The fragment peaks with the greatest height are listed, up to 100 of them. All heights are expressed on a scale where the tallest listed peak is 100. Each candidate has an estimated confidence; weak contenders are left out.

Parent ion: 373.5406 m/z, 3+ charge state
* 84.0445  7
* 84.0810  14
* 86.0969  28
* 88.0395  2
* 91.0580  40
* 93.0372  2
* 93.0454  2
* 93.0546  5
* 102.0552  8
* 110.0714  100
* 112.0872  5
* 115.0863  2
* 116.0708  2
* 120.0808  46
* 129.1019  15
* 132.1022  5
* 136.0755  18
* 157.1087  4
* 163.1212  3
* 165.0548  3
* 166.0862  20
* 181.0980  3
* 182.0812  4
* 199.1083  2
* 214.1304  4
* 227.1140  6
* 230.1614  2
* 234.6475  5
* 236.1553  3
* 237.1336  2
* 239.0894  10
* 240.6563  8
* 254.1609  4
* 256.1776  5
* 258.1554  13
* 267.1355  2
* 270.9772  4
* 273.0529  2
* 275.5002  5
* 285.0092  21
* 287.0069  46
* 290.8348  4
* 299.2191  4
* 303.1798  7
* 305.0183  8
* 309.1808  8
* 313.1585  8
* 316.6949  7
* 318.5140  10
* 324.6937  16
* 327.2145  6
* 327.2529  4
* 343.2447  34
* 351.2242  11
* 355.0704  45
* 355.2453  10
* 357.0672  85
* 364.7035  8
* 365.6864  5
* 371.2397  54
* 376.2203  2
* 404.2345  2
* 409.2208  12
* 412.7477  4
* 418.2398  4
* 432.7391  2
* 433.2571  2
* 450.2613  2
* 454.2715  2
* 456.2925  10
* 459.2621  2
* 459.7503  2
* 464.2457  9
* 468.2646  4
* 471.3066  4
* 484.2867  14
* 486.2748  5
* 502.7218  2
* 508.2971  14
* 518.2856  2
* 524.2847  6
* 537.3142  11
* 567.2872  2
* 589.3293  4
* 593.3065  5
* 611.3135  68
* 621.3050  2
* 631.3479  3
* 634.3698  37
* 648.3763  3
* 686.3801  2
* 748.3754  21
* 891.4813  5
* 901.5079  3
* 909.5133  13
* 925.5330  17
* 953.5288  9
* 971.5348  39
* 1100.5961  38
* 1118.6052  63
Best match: RTIHSRTTF, almost certain, 99%
Molecular formula: C48H79N17O14
Calculated monoisotopic mass: 1117.5992 Da
Error: +0.7 ppm
Intensity explained: 41%
Bonds covered: 7 of 8
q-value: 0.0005
Species: Homo sapiens
Interpreted peaks: 86.0969: Imm-L/I | 110.0714: Imm-H | 112.0872: Imm-R-NH3 | 120.0808: Imm-F | 166.0862: y1 | 230.1614: a2 | 258.1554: b2 | 267.1355: y2 | 343.2447: a3 | 365.6864: y6-H2O++ | 371.2397: b3 | 376.2203: b6++ | 468.2646: b8-H2O++ | 508.2971: b4 | 524.2847: y4 | 593.3065: y5-H2O | 611.3135: y5 | 748.3754: y6 | 925.5330: a8 | 953.5288: b8 | 1118.6052: parent

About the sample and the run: The biological source of the sample is Homo sapiens. Conditions of this sample: extract: MHC class I immunoprecipitated peptides. Enzyme field: none; sample not digested. Instrument: orbitrap.